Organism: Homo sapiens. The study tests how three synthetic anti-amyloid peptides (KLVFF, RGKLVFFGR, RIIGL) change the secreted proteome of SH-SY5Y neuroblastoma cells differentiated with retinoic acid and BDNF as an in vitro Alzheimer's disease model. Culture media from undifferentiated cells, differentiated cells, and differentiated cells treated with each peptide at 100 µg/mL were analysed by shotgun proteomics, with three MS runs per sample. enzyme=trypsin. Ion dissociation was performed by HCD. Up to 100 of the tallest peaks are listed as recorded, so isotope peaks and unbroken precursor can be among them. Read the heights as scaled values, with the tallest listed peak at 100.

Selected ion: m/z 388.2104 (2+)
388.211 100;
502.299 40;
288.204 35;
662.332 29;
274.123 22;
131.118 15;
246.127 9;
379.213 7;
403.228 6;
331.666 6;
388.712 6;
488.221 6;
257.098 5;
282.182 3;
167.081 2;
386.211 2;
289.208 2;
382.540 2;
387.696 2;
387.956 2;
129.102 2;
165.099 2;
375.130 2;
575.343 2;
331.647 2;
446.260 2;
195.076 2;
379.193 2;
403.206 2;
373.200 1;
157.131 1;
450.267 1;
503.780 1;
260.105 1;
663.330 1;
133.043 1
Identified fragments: a3 (246.127), b3 (274.123), y2 (288.204), y2 M+1 (289.208), y3-17 (386.211), precursor^2 (388.211), precursor^2 M+1 (388.712), y3 (403.228), b5 (488.221), y4 (502.299)
Suggested sequence: MAAVDIR
Conf.: 0.75